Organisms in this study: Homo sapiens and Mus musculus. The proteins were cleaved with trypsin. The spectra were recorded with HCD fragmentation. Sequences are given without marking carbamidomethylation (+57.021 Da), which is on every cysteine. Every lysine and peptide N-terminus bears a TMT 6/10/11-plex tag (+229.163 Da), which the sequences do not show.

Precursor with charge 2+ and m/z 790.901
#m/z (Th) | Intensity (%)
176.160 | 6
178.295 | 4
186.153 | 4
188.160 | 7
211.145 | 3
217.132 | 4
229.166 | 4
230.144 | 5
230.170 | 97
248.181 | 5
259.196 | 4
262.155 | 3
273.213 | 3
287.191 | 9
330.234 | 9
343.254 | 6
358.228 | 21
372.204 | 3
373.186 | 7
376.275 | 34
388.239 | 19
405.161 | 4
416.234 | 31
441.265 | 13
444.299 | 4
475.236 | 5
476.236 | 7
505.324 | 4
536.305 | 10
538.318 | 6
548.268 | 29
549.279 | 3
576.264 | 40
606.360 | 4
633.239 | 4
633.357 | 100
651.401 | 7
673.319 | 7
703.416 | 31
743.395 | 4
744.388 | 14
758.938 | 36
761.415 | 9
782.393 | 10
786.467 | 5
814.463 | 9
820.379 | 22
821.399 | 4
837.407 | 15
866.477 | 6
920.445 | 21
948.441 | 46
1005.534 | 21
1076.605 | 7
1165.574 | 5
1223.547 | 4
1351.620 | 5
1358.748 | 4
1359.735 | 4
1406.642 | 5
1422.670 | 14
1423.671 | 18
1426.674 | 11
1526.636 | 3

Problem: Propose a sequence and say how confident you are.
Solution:
#1 GECPFQPCK, probability 99%

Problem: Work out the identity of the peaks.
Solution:
230.170	tag ion
259.196	a1
287.191	b1
373.186	int. PFQ
376.275	y1
388.239	a2
416.234	b2
536.305	y2
548.268	a3
576.264	b3
633.357	y3
673.319	b4
744.388	y4-NH3
761.415	y4
782.393	precursor-NH3 2+
820.379	b5
920.445	a6
948.441	b6
1005.534	y6
1165.574	y7

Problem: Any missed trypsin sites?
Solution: No missed sites.

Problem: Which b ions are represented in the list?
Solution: b1, b2, b3, b4, b5 and b6.